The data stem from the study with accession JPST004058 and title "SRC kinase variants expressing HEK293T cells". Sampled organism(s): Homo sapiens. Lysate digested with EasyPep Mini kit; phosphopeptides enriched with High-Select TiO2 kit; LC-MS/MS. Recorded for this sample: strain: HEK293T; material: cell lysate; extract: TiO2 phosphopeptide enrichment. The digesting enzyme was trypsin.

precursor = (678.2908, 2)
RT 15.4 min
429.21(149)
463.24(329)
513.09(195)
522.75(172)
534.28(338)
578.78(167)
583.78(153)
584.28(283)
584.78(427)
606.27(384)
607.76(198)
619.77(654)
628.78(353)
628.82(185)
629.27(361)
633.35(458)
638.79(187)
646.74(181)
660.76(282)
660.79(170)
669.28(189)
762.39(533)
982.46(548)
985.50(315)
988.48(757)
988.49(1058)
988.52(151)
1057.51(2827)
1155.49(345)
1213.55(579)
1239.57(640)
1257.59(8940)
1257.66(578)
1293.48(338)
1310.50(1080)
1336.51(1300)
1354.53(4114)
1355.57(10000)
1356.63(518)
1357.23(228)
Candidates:
1) AES[Phospho]PEEVAC[Carbamidomethyl]RK	very likely
Mods: phosphorylation on S3 and carbamidomethylation on C9
Formula: C51H87N16O23PS
Calculated mass: 1354.5588 Da
Error: +6.1 ppm
Share of listed intensity explained: 40%
Cleavages seen: 6 of 10
Taxon: Homo sapiens
Residues the ladder does not order: A1-E2, P4-E5, C9-K11
Identified fragments:
m/z 463.24: y3
m/z 534.28: y4
m/z 633.35: y5
m/z 669.28: precursor-H2O++
m/z 762.39: y6
m/z 988.49: y8
m/z 1057.51: y9-H3PO4
m/z 1155.49: y9
m/z 1355.57: precursor